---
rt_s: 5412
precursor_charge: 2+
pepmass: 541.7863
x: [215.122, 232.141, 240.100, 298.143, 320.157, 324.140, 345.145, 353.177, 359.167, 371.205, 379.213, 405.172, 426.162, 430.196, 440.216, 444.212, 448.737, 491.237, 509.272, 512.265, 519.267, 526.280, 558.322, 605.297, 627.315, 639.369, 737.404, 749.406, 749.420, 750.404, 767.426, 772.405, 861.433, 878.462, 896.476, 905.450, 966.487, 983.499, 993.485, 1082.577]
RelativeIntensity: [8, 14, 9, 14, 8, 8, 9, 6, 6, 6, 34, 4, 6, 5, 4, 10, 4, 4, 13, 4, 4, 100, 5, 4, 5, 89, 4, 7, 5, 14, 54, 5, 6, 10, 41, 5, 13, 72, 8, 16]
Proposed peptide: VSEQIFFGR
Confidence in the match: low, 50%
Not ruled out: VSEQLFFGR, low, 50%
I/L variants: identical fragment masses.
Observed mass: 1081.558 Da
Explained peaks for the leading candidate:
y4	526.280
y5	639.369
y8	983.499
y6	767.426
y7	896.476
y3	379.213
prec	1082.577
y2	232.141
y6-NH3	750.404
b3-H2O	298.143
y8-NH3	966.487
b4	444.212
y7-H2O	878.462
internal-SEQ	345.145
y7 2+	448.737

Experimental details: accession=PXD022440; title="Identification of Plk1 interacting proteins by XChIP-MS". Species of origin: Xenopus laevis. The protease used was trypsin. Acquisition instrument: TripleTOF 4600.